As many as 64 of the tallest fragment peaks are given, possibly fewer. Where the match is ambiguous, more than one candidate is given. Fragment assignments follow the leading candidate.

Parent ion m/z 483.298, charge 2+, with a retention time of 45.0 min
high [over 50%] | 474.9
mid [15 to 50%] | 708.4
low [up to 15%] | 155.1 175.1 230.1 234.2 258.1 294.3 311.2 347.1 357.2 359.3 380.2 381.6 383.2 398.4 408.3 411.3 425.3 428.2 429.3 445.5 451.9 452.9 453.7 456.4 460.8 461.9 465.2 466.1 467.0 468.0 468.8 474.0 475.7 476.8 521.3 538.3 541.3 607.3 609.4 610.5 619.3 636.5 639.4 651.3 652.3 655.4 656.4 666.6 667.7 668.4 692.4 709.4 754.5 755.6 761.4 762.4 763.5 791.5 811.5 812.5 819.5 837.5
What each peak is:
175.1 y1
428.2 y4
541.3 y5
655.4 y6
754.5 y7
811.5 y8
155.1 b1
538.3 b5
521.3 b5-17
474.0 precursor-18^2
429.3 y4 iso1
656.4 y6 iso1
755.6 y7 iso1
812.5 y8 iso1
Call: [Delta:H(2)C(2)]-KGVNLPGVR
Reliability: 0.80
Next best: anything else [0.20]
Precursor neutral mass: 964.581 Da

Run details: Sampled organism(s): Staphylococcus aureus subsp. aureus str. Newman. Recorded for this sample: strain: Newman; material: cells; medium: chemically defined medium without methionine; treatment: methionine addition after methionine deprivation; dose: 10 mM methionine; time: 240 min after methionine addition; method: Orbitrap Elite, label-free. Proteolysis was carried out with trypsin. Dissociation method: CID. Fragment masses are of low resolution, good to about 0.5 m/z.